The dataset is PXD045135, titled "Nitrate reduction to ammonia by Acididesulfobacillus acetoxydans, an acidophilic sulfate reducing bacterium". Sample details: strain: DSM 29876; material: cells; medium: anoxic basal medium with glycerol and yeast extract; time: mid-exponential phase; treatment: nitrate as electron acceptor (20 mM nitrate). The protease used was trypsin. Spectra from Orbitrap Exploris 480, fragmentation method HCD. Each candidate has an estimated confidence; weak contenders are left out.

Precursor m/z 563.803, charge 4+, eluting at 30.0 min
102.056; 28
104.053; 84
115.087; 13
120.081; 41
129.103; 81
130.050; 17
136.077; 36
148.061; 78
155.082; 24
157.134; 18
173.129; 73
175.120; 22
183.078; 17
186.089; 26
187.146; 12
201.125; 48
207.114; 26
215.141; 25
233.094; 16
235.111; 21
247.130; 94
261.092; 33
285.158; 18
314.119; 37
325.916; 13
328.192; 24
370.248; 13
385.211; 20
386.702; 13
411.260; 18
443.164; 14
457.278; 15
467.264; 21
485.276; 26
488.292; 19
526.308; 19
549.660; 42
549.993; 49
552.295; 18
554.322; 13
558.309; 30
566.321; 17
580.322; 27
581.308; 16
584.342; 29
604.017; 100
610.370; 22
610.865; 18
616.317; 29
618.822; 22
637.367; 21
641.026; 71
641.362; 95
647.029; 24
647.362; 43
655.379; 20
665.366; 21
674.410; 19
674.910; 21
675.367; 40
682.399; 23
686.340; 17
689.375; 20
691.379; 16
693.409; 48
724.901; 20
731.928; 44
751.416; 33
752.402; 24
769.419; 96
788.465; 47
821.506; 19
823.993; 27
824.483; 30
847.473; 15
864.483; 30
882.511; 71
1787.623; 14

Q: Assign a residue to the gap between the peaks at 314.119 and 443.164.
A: Peak-to-peak difference 129.045; matches glutamate (E), residue mass 129.043.

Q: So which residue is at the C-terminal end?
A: Arginine, R.

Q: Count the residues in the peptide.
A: 19 residues in total.

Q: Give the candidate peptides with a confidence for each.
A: (pyro)-QAMEYAIDKDALVKLYNKR
Confidence: 0.99
Competing matches: none in contention

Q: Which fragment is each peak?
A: 102.056 [imm. E], 104.053 [imm. M], 136.077 [imm. Y], 155.082 [a2], 175.120 [y1], 183.078 [b2], 314.119 [b3], 411.260 [y6(2+)], 443.164 [b4], 488.292 [y12(3+)], 549.660 [y14(3+)], 549.993 [y14(3+)+i], 580.322 [y4], 604.017 [y15(3+)], 610.370 [y10(2+)], 647.029 [y16(3+)], 647.362 [y16(3+)+i], 674.410 [y11(2+)], 674.910 [y11(2+)+i], 693.409 [y5], 731.928 [y12(2+)], 788.465 [y13(2+)], 821.506 [y6], 823.993 [y14(2+)]

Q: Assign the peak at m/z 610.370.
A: m/z 610.370, ion y10(2+), the last 10 residues (DALVKLYNKR), charge 2+.

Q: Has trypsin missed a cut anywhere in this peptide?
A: The count is 3, after K9, K14 and K18.

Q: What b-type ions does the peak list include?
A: b2, b3 and b4.

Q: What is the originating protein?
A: Heme-binding protein A (DEACI_2838, A0A8S0Y3K4), residues 334 to 352.